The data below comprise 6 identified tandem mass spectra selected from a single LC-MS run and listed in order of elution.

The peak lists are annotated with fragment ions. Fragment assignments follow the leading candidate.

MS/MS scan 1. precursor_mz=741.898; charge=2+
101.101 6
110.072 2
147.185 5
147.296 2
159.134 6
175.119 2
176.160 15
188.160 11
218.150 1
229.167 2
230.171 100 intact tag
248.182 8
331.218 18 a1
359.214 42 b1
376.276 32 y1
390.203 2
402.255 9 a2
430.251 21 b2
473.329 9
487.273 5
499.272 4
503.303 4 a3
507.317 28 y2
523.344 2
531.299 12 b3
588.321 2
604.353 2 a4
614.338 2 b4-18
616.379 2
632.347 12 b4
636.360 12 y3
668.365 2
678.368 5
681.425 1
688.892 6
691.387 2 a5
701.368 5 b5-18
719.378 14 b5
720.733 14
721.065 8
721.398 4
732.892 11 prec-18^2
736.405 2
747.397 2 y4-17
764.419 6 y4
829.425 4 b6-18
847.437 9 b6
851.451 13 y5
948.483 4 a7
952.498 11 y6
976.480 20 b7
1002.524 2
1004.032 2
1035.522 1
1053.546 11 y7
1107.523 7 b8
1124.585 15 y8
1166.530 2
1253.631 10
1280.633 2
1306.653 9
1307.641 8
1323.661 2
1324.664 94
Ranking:
- [TMT6plex]-EATTSQEMK[TMT6plex], probability 99%
Neutral mass: 1481.781 Da

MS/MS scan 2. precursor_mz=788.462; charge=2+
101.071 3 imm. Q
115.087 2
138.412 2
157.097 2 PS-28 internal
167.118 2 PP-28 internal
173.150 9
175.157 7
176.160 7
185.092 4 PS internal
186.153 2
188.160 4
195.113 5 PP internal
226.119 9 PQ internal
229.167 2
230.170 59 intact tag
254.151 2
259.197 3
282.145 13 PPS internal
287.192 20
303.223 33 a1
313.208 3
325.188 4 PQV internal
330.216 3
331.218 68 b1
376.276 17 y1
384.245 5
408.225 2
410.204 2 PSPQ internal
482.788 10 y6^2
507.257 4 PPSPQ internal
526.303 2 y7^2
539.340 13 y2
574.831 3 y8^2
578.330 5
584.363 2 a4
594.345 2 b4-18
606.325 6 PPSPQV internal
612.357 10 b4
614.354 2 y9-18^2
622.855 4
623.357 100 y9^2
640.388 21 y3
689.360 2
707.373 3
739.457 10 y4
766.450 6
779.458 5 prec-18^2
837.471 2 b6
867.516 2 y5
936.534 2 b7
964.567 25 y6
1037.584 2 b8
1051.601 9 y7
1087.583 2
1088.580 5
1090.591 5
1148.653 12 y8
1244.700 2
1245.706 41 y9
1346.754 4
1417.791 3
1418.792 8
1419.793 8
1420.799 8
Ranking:
- [TMT6plex]-TPPSPQVTYK[TMT6plex], probability 99%
Neutral mass: 1574.909 Da

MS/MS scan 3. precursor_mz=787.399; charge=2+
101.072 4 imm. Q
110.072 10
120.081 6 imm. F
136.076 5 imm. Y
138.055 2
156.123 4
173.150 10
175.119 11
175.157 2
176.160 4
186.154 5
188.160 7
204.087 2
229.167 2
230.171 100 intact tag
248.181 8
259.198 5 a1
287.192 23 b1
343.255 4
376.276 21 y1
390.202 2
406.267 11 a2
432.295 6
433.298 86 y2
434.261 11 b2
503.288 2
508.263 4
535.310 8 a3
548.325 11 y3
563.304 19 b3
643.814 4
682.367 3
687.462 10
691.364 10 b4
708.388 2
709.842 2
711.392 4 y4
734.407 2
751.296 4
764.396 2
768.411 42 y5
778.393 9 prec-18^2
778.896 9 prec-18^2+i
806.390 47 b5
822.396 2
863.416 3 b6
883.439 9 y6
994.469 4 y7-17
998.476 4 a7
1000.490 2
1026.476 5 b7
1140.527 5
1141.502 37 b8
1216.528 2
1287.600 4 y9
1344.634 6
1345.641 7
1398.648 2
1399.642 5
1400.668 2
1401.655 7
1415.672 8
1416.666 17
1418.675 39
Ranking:
- [TMT6plex]-GFEQDGYDGK[TMT6plex], probability 99%
Neutral mass: 1572.783 Da

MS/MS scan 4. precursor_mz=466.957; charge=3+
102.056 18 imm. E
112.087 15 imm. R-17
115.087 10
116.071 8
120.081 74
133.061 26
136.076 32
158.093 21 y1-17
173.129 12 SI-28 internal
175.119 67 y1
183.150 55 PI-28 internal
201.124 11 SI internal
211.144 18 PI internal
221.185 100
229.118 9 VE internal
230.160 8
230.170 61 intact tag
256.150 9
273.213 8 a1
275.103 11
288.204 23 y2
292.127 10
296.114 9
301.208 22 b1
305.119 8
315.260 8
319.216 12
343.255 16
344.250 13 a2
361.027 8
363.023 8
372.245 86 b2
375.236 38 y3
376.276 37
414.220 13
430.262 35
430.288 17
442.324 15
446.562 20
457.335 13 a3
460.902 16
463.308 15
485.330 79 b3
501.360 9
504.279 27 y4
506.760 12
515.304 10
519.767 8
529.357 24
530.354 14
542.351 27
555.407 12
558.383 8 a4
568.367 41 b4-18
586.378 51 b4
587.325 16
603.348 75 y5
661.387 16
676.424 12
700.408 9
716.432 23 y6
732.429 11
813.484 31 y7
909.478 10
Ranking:
- [TMT6plex]-AALTPIVESIR, probability 99%
Neutral mass: 1397.849 Da

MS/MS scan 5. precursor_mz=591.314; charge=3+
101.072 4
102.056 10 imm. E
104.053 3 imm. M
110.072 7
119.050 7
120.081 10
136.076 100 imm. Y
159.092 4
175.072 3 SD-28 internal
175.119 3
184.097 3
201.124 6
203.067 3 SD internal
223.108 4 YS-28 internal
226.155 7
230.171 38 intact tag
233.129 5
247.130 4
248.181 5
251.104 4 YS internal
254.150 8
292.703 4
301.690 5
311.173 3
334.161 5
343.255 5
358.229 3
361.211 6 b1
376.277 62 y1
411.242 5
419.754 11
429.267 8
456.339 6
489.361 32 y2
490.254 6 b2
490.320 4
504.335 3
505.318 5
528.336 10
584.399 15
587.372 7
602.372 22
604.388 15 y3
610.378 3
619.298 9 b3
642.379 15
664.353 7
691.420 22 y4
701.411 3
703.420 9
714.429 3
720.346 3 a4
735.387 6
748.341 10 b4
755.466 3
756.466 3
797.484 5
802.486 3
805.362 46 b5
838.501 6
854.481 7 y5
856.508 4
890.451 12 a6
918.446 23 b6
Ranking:
- [TMT6plex]-MEEEGLYSDLK[TMT6plex], probability 99%
Neutral mass: 1770.920 Da

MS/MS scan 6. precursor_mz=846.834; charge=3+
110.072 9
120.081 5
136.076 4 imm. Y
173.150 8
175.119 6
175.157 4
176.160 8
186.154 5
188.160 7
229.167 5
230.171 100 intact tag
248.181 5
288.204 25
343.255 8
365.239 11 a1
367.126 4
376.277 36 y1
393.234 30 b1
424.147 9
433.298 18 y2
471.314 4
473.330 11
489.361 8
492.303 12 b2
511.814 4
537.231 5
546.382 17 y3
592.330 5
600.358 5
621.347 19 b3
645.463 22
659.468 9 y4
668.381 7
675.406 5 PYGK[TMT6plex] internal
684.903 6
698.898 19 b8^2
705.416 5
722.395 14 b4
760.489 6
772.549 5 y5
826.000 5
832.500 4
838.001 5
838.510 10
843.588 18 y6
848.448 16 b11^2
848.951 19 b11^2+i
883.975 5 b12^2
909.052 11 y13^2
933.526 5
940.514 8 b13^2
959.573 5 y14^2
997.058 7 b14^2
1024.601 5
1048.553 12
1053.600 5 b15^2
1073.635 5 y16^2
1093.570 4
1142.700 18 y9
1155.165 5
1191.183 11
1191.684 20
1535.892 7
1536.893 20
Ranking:
- [TMT6plex]-YVETPYGK[TMT6plex]PSDALILGK[TMT6plex], probability 99%
Neutral mass: 2537.480 Da

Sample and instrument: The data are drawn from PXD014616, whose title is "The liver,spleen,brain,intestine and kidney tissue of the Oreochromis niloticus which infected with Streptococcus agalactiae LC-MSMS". The sample was obtained from Oreochromis niloticus niloticus. Recorded for this sample: fraction: 5. Protease used: trypsin. Instrument: Q Exactive (fragmentation by HCD).